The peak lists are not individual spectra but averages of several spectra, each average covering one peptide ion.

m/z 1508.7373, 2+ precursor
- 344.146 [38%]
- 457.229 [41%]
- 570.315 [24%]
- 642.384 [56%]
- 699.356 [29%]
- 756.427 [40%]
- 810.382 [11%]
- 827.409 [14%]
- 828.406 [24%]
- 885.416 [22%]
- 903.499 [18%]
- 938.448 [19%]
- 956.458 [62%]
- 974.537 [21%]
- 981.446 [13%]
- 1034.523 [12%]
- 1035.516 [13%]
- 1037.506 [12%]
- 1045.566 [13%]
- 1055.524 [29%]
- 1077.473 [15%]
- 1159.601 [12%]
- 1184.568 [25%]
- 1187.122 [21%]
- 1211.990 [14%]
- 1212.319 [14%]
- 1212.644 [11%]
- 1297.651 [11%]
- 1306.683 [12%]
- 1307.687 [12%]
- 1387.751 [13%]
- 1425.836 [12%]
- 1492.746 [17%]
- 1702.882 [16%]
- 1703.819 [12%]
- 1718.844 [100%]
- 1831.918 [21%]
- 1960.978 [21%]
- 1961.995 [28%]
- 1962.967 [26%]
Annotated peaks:
344.146  b(3)
457.229  b(4)
570.315  b(5)
642.384  y(6)
699.356  b(6)
756.427  y(7)
810.382  b(7)-H2O
828.406  b(7)
885.416  b(8)
903.499  y(8)
938.448  b(9)-H2O
956.458  b(9)
974.537  y(9)
1037.506  b(10)-H2O
1045.566  y(10)
1055.524  b(10)
1184.568  b(11)
1297.651  b(12)
Candidate sequences:
- DDLLLEEGAVELPEGEFN(+0.98)AAFNPEAVVK	99%
Modified residues: deamidation on N18 | Theoretical neutral mass: 3015.4601 Da | From protein: 3-mercaptopyruvate sulfurtransferase (sseA, P31142) | Protein positions: 129-156

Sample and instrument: Sample source (organism): Escherichia coli. MS2 fragmentation method: HCD.